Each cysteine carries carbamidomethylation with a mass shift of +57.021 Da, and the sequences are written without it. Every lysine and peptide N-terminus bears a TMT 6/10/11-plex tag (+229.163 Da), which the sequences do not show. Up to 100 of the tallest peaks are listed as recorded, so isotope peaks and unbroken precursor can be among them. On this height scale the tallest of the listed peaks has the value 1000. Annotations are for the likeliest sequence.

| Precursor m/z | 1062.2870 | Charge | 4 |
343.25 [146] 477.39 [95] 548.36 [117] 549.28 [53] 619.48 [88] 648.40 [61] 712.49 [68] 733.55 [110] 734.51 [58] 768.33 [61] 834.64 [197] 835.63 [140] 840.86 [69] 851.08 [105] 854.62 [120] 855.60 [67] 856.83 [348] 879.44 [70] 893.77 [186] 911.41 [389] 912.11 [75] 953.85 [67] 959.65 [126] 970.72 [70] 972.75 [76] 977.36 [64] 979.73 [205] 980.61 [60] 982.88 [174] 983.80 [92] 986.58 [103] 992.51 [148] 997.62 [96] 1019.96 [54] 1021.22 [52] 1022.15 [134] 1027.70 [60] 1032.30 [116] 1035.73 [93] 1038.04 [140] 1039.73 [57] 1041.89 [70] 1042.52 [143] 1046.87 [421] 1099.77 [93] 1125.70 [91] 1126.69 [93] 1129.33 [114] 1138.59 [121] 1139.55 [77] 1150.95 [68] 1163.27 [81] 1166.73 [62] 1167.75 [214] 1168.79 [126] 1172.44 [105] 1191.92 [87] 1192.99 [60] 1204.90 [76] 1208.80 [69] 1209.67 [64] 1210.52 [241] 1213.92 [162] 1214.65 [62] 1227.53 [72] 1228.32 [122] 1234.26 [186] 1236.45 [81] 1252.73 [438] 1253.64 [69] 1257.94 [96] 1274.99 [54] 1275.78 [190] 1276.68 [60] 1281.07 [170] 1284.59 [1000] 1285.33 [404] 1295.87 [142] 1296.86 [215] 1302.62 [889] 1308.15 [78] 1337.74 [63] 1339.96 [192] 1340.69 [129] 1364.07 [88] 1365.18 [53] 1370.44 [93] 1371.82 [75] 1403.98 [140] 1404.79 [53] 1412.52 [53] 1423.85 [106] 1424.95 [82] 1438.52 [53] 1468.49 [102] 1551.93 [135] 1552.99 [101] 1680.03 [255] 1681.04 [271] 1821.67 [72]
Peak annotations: [(477.39, "y2"), (548.36, "y3"), (619.48, "y4"), (733.55, "y5"), (834.64, "y6"), (997.62, "y7"), (1125.70, "y8"), (1371.82, "y10"), (911.41, "y14++"), (1284.59, "y20++"), (856.83, "y20+++"), (1412.52, "y22++"), (343.25, "b1"), (854.62, "b6"), (1039.73, "b8"), (1167.75, "b9"), (1295.87, "b10"), (1423.85, "b11"), (1551.93, "b12"), (1680.03, "b13"), (1213.92, "b19++"), (1438.52, "b23++"), (992.51, "b24+++"), (1138.59, "b27+++"), (1204.90, "b19-H2O++"), (1296.86, "b21-H2O++"), (979.73, "y15++ or y7-H2O"), (549.28, "y3 M+1"), (734.51, "y5 M+1"), (855.60, "b6 M+1"), (1168.79, "b9 M+1"), (1424.95, "b11 M+1"), (1552.99, "b12 M+1"), (1681.04, "b13 M+1")]
What it could be:
* IPQGTQQGQQQQQPQQQQHPSQHVM[Oxidation]QYTNAATK - very strong, 99%
Mods: oxidation on M25 | Elemental formula: C173[13C]8H287N55[15N]2O59S | Theoretical neutral mass: 4245.1139 Da | Cleavages seen: 18 of 32 | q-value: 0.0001 | Source protein: Transcription factor 20 (TCF20, Q9UGU0) | Protein positions: 305-337 | Species: Homo sapiens | Neutral mass: 4245.119 Da | Order taken from the database: P2-Q6, Q7-G8, P14-H19, P20-H23, T32-K33

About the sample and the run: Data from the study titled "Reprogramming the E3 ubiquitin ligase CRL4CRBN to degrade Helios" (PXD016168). Material from Homo sapiens was analysed. The sample: run type: fraction series; strain: Jurkat; material: cells; health: T-cell acute lymphoblastic leukemia cell line; time: 4 hours; tmt channels: vehicle (DMSO) x3, ALV1 1 µM, ALV2 1 µM; fraction: 21. The peptides come from proteins digested with trypsin. The instrument in this experiment was Orbitrap Fusion Lumos; ions were fragmented by CID. Fragments were measured at unit resolution, so match them within 0.5 m/z.